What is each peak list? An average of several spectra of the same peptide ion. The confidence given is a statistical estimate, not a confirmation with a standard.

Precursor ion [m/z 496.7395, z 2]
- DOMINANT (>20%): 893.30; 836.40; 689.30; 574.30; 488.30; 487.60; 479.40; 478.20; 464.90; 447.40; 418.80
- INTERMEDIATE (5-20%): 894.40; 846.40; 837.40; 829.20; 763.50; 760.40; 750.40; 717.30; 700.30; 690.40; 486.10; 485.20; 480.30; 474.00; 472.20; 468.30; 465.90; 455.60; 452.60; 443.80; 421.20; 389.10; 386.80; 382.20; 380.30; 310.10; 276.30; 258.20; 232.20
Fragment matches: y3 +IEK = 389.10, y5 +AN = 574.30, y6 +D = 689.30, y7 +M(ox) = 836.40, y7++ = 418.80, y8 +G = 893.30, y8++ = 447.40, b7 = 717.30, b8 +E = 846.40, y2-H2O = 258.20, y4-H2O = 485.20, b5-H2O = 472.20, b7-NH3 = 700.30, b8-NH3 = 829.20, p-H2O++ = 487.60, y6 isotope = 690.40, y7 isotope = 837.40, y8 isotope = 894.40
Peptide call: VGM(ox)DANIEK (0.99)
Share of listed intensity explained: 55% | Cleavages seen: 7 of 8 | Protein's organism: Schizosaccharomyces pombe | Residues whose order the peaks leave open: A5-N6

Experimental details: The analysed material came from Schizosaccharomyces pombe. MS/MS fragmentation: CID. Fragments were measured at unit resolution, so match them within 0.5 m/z.